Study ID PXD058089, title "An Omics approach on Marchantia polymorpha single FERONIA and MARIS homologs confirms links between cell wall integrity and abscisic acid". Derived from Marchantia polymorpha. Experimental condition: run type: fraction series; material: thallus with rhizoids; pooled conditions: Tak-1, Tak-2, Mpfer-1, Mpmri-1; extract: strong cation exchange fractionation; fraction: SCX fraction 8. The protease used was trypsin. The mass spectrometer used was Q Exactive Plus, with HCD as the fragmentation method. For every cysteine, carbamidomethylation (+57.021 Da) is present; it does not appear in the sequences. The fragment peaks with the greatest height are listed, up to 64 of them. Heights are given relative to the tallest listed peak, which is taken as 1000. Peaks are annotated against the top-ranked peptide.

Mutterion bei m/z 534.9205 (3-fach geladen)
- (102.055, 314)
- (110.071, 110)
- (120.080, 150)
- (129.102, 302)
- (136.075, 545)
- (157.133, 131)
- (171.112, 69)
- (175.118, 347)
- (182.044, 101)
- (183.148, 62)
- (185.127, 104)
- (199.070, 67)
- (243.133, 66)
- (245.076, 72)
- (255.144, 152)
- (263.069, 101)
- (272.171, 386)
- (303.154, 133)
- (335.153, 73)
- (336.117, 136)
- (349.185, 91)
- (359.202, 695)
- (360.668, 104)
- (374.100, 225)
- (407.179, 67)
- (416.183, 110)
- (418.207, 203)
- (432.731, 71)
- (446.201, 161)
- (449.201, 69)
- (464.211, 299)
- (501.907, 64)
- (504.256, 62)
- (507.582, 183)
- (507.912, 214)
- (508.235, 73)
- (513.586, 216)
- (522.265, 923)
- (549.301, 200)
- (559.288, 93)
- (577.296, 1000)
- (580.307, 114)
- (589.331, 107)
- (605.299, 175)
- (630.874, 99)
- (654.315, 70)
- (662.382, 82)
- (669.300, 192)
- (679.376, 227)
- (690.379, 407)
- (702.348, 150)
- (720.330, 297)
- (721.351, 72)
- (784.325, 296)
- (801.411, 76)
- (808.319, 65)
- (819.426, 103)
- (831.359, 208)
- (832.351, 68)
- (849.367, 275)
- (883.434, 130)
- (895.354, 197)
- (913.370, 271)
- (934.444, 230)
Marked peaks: 175.12 (y1) | 272.17 (y2) | 359.20 (y3) | 522.27 (y4) | 669.30 (y5) | 335.15 (y5^2) | 784.33 (y6) | 913.37 (y7) | 349.19 (b3) | 464.21 (b4) | 577.30 (b5) | 690.38 (b6) | 819.43 (b7) | 934.44 (b8) | 255.14 (y2-NH3) | 504.26 (y4-H2O) | 605.30 (y5-CH4SO) | 303.15 (y5-CH4SO^2) | 720.33 (y6-CH4SO) | 849.37 (y7-CH4SO) | 895.35 (y7-H2O) | 446.20 (b4-H2O) | 559.29 (b5-H2O) | 801.41 (b7-H2O) | 549.30 (a5) | 662.38 (a6) | 513.59 (precursor-CH4SO^3) | 243.13 (int. IE) | 245.08 (int. ED) | 263.07 (int. DM[Oxidation]) | 336.12 (int. GYD) | 449.20 (int. GYDI) | 102.06 (E immonium) | 136.08 (Y immonium)
Peptide: KGYDIIEDM[Oxidation]YSPR (confidence 0.99)
Mods: oxidation on M9 | Molecular formula: C70H107N17O24S | Monoisotopic mass: 1601.7396 Da | Precursor mass error: +0.1 ppm | Explained intensity: 70% | Cleavages seen: 10 of 12 | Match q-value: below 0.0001 | Precursor neutral mass: 1601.740 Da | Residues whose order the peaks leave open: K1-Y3